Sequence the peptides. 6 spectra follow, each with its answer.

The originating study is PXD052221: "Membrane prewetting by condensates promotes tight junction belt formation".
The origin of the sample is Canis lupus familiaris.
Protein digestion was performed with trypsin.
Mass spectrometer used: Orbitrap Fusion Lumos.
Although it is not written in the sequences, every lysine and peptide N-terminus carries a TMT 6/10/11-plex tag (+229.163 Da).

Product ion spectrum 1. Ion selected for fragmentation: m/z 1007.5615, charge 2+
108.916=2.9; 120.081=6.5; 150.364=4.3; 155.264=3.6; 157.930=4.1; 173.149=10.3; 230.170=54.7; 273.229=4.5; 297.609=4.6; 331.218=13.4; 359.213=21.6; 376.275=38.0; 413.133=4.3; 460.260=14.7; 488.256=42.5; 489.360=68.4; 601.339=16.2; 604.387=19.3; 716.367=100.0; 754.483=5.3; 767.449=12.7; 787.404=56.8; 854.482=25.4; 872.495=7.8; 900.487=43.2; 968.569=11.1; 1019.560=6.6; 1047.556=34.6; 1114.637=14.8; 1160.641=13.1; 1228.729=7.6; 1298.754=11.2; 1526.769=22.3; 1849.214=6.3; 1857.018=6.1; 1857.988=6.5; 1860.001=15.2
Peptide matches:
  EELDALFLSYDLK, 99%
Calculated mass: 2013.1076 Da | Bonds covered: 12 of 12 | Observed mass: 2013.108 Da
Interpreted peaks:
108.916=2.9 "none"; 120.081=6.5 "F immonium"; 150.364=4.3 "none"; 155.264=3.6 "none"; 157.930=4.1 "none"; 173.149=10.3 "none"; 230.170=54.7 "cleaved tag"; 273.229=4.5 "none"; 297.609=4.6 "none"; 331.218=13.4 "a1"; 359.213=21.6 "b1"; 376.275=38.0 "y1"; 413.133=4.3 "none"; 460.260=14.7 "a2"; 488.256=42.5 "b2"; 489.360=68.4 "y2"; 601.339=16.2 "b3"; 604.387=19.3 "y3"; 716.367=100.0 "b4"; 754.483=5.3 "none"; 767.449=12.7 "y4"; 787.404=56.8 "b5"; 854.482=25.4 "y5"; 872.495=7.8 "a6"; 900.487=43.2 "b6"; 968.569=11.1 "none"; 1019.560=6.6 "a7"; 1047.556=34.6 "b7"; 1114.637=14.8 "y7"; 1160.641=13.1 "b8"; 1228.729=7.6 "none"; 1298.754=11.2 "y9"; 1526.769=22.3 "none"; 1849.214=6.3 "none"; 1857.018=6.1 "none"; 1857.988=6.5 "none"; 1860.001=15.2 "none"

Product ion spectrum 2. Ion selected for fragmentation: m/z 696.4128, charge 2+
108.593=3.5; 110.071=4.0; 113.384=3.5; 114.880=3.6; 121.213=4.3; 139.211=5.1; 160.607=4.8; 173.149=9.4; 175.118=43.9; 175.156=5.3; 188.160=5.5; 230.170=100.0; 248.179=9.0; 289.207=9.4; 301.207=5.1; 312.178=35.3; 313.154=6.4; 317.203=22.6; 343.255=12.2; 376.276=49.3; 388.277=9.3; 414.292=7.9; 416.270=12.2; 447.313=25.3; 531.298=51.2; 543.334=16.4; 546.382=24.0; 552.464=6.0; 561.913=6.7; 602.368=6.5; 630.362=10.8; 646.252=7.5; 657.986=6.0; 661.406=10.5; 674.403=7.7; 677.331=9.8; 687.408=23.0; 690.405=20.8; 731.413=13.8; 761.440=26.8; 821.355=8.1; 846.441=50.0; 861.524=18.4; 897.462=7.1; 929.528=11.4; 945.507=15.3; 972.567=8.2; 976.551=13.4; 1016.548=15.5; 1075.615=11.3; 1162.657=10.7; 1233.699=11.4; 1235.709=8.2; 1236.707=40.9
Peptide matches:
  SVDVTDVAK, 99%
Calculated mass: 1390.8073 Da | Bonds covered: 8 of 8 | Observed mass: 1390.811 Da
Interpreted peaks:
108.593=3.5 "none"; 110.071=4.0 "none"; 113.384=3.5 "none"; 114.880=3.6 "none"; 121.213=4.3 "none"; 139.211=5.1 "none"; 160.607=4.8 "none"; 173.149=9.4 "none"; 175.118=43.9 "none"; 175.156=5.3 "none"; 188.160=5.5 "none"; 230.170=100.0 "cleaved tag"; 248.179=9.0 "none"; 289.207=9.4 "a1"; 301.207=5.1 "none"; 312.178=35.3 "none"; 313.154=6.4 "none"; 317.203=22.6 "b1"; 343.255=12.2 "none"; 376.276=49.3 "y1"; 388.277=9.3 "a2"; 414.292=7.9 "none"; 416.270=12.2 "b2"; 447.313=25.3 "y2"; 531.298=51.2 "b3"; 543.334=16.4 "none"; 546.382=24.0 "y3"; 552.464=6.0 "none"; 561.913=6.7 "none"; 602.368=6.5 "a4"; 630.362=10.8 "b4"; 646.252=7.5 "none"; 657.986=6.0 "none"; 661.406=10.5 "y4"; 674.403=7.7 "none"; 677.331=9.8 "none"; 687.408=23.0 "precursor-H2O^2"; 690.405=20.8 "none"; 731.413=13.8 "b5"; 761.440=26.8 "none"; 821.355=8.1 "none"; 846.441=50.0 "b6"; 861.524=18.4 "y6"; 897.462=7.1 "none"; 929.528=11.4 "none"; 945.507=15.3 "b7"; 972.567=8.2 "none"; 976.551=13.4 "y7"; 1016.548=15.5 "b8"; 1075.615=11.3 "y8"; 1162.657=10.7 "none"; 1233.699=11.4 "none"; 1235.709=8.2 "none"; 1236.707=40.9 "none"

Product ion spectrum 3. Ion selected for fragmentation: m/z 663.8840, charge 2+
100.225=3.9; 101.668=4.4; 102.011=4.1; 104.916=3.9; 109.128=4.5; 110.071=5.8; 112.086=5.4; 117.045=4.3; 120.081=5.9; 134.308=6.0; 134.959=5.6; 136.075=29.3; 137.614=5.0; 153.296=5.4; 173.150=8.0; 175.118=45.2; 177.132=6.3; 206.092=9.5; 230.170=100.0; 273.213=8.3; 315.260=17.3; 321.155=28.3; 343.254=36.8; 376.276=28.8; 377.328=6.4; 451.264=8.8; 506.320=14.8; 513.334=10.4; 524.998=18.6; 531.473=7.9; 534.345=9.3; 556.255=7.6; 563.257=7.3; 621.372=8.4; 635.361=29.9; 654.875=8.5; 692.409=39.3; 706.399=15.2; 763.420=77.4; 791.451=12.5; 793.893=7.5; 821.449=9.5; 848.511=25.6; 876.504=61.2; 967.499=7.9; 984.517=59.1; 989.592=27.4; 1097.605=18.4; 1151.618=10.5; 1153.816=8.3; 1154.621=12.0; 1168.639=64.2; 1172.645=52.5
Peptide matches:
  LYEAGLLYR, 99%
Calculated mass: 1325.7546 Da | Bonds covered: 8 of 8 | Observed mass: 1325.753 Da
Interpreted peaks:
100.225=3.9 "none"; 101.668=4.4 "none"; 102.011=4.1 "none"; 104.916=3.9 "none"; 109.128=4.5 "none"; 110.071=5.8 "none"; 112.086=5.4 "R-NH3 immonium"; 117.045=4.3 "none"; 120.081=5.9 "none"; 134.308=6.0 "none"; 134.959=5.6 "none"; 136.075=29.3 "Y immonium"; 137.614=5.0 "none"; 153.296=5.4 "none"; 173.150=8.0 "none"; 175.118=45.2 "y1"; 177.132=6.3 "none"; 206.092=9.5 "none"; 230.170=100.0 "cleaved tag"; 273.213=8.3 "none"; 315.260=17.3 "a1"; 321.155=28.3 "y2-NH3"; 343.254=36.8 "b1"; 376.276=28.8 "none"; 377.328=6.4 "none"; 451.264=8.8 "y3"; 506.320=14.8 "b2"; 513.334=10.4 "none"; 524.998=18.6 "none"; 531.473=7.9 "none"; 534.345=9.3 "none"; 556.255=7.6 "none"; 563.257=7.3 "none"; 621.372=8.4 "y5"; 635.361=29.9 "b3"; 654.875=8.5 "precursor-H2O^2"; 692.409=39.3 "y6"; 706.399=15.2 "b4"; 763.420=77.4 "b5"; 791.451=12.5 "none"; 793.893=7.5 "none"; 821.449=9.5 "y7"; 848.511=25.6 "a6"; 876.504=61.2 "b6"; 967.499=7.9 "none"; 984.517=59.1 "y8"; 989.592=27.4 "b7"; 1097.605=18.4 "none"; 1151.618=10.5 "none"; 1153.816=8.3 "none"; 1154.621=12.0 "none"; 1168.639=64.2 "none"; 1172.645=52.5 "none"

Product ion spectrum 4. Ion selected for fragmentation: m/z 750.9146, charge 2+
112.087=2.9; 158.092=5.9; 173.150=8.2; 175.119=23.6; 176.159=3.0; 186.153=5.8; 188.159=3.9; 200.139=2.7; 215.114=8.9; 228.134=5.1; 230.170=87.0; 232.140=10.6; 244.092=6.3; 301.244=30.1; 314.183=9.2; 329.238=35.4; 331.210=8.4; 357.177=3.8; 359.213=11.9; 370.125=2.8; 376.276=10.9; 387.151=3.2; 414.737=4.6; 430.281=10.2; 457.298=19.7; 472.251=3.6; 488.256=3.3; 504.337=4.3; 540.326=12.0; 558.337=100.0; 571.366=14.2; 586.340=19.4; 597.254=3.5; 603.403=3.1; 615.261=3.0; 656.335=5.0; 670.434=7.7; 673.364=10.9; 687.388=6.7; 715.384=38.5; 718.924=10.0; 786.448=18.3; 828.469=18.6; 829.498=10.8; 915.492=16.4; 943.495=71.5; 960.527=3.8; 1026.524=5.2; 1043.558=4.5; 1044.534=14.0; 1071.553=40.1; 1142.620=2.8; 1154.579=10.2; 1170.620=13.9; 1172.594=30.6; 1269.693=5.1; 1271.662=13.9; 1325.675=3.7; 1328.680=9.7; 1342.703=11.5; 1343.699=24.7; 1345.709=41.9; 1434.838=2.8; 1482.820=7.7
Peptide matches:
  VQEELDQVVGR, 99%
Calculated mass: 1499.8147 Da | Bonds covered: 10 of 10 | Observed mass: 1499.815 Da
Interpreted peaks:
112.087=2.9 "R-NH3 immonium"; 158.092=5.9 "y1-NH3"; 173.150=8.2 "none"; 175.119=23.6 "y1"; 176.159=3.0 "none"; 186.153=5.8 "none"; 188.159=3.9 "none"; 200.139=2.7 "internal QV-CO"; 215.114=8.9 "y2-NH3"; 228.134=5.1 "internal QV"; 230.170=87.0 "cleaved tag"; 232.140=10.6 "y2"; 244.092=6.3 "internal DQ"; 301.244=30.1 "a1"; 314.183=9.2 "y3-NH3"; 329.238=35.4 "b1"; 331.210=8.4 "y3"; 357.177=3.8 "internal LDQ"; 359.213=11.9 "none"; 370.125=2.8 "none"; 376.276=10.9 "none"; 387.151=3.2 "internal QEE"; 414.737=4.6 "none"; 430.281=10.2 "y4"; 457.298=19.7 "b2"; 472.251=3.6 "none"; 488.256=3.3 "none"; 504.337=4.3 "none"; 540.326=12.0 "none"; 558.337=100.0 "y5"; 571.366=14.2 "none"; 586.340=19.4 "b3"; 597.254=3.5 "none"; 603.403=3.1 "none"; 615.261=3.0 "none"; 656.335=5.0 "y6-NH3"; 670.434=7.7 "none"; 673.364=10.9 "y6"; 687.388=6.7 "a4"; 715.384=38.5 "b4"; 718.924=10.0 "none"; 786.448=18.3 "y7"; 828.469=18.6 "b5"; 829.498=10.8 "none"; 915.492=16.4 "y8"; 943.495=71.5 "b6"; 960.527=3.8 "none"; 1026.524=5.2 "y9-H2O"; 1043.558=4.5 "a7"; 1044.534=14.0 "y9"; 1071.553=40.1 "b7"; 1142.620=2.8 "a8"; 1154.579=10.2 "y10-H2O"; 1170.620=13.9 "b8"; 1172.594=30.6 "y10"; 1269.693=5.1 "b9"; 1271.662=13.9 "none"; 1325.675=3.7 "none"; 1328.680=9.7 "none"; 1342.703=11.5 "none"; 1343.699=24.7 "none"; 1345.709=41.9 "none"; 1434.838=2.8 "none"; 1482.820=7.7 "none"

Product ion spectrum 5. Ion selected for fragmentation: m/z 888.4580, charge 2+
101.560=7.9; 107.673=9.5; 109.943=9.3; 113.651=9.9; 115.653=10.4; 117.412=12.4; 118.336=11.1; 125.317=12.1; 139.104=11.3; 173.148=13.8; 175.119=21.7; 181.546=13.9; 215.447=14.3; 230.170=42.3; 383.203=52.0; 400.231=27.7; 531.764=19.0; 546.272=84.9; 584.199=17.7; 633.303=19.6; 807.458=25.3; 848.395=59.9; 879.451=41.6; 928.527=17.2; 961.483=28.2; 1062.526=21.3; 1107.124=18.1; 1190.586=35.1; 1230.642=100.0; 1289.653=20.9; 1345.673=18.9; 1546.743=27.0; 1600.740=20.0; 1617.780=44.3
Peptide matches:
  GSGDSSQITQVSPQR, 99%
Calculated mass: 1774.9012 Da | Bonds covered: 10 of 14 | Observed mass: 1774.901 Da
Interpreted peaks:
101.560=7.9 "none"; 107.673=9.5 "none"; 109.943=9.3 "none"; 113.651=9.9 "none"; 115.653=10.4 "none"; 117.412=12.4 "none"; 118.336=11.1 "none"; 125.317=12.1 "none"; 139.104=11.3 "none"; 173.148=13.8 "none"; 175.119=21.7 "y1"; 181.546=13.9 "none"; 215.447=14.3 "none"; 230.170=42.3 "cleaved tag"; 383.203=52.0 "y3-NH3"; 400.231=27.7 "y3"; 531.764=19.0 "none"; 546.272=84.9 "b4"; 584.199=17.7 "none"; 633.303=19.6 "b5"; 807.458=25.3 "none"; 848.395=59.9 "b7"; 879.451=41.6 "precursor-H2O^2"; 928.527=17.2 "y8"; 961.483=28.2 "b8"; 1062.526=21.3 "b9"; 1107.124=18.1 "none"; 1190.586=35.1 "b10"; 1230.642=100.0 "y11"; 1289.653=20.9 "b11"; 1345.673=18.9 "y12"; 1546.743=27.0 "none"; 1600.740=20.0 "none"; 1617.780=44.3 "none"

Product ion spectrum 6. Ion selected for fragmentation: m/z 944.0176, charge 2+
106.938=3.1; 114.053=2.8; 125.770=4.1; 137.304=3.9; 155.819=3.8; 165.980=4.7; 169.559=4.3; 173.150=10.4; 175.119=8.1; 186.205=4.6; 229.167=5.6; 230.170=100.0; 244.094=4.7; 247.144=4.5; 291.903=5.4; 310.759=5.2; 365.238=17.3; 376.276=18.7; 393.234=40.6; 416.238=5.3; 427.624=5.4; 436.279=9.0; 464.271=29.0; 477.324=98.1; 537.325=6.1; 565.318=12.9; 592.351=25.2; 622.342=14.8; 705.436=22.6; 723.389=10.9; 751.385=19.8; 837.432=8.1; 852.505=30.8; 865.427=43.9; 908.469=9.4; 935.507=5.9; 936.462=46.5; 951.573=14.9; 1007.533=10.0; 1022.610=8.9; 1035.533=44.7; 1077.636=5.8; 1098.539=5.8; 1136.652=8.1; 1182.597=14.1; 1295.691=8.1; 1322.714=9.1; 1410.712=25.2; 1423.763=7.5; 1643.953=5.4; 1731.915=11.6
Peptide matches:
  YATGENAVFIDTK, 99%
Calculated mass: 1886.0191 Da | Bonds covered: 12 of 12 | Observed mass: 1886.021 Da
Interpreted peaks:
106.938=3.1 "none"; 114.053=2.8 "none"; 125.770=4.1 "none"; 137.304=3.9 "none"; 155.819=3.8 "none"; 165.980=4.7 "none"; 169.559=4.3 "none"; 173.150=10.4 "none"; 175.119=8.1 "none"; 186.205=4.6 "none"; 229.167=5.6 "none"; 230.170=100.0 "cleaved tag"; 244.094=4.7 "internal EN"; 247.144=4.5 "internal VF"; 291.903=5.4 "none"; 310.759=5.2 "none"; 365.238=17.3 "a1"; 376.276=18.7 "y1"; 393.234=40.6 "b1"; 416.238=5.3 "none"; 427.624=5.4 "none"; 436.279=9.0 "a2"; 464.271=29.0 "b2"; 477.324=98.1 "y2"; 537.325=6.1 "a3"; 565.318=12.9 "b3"; 592.351=25.2 "y3"; 622.342=14.8 "b4"; 705.436=22.6 "y4"; 723.389=10.9 "a5"; 751.385=19.8 "b5"; 837.432=8.1 "a6"; 852.505=30.8 "y5"; 865.427=43.9 "b6"; 908.469=9.4 "a7"; 935.507=5.9 "precursor-NH3^2"; 936.462=46.5 "b7"; 951.573=14.9 "y6"; 1007.533=10.0 "a8"; 1022.610=8.9 "y7"; 1035.533=44.7 "b8"; 1077.636=5.8 "none"; 1098.539=5.8 "none"; 1136.652=8.1 "y8"; 1182.597=14.1 "b9"; 1295.691=8.1 "b10"; 1322.714=9.1 "y10"; 1410.712=25.2 "b11"; 1423.763=7.5 "y11"; 1643.953=5.4 "none"; 1731.915=11.6 "none"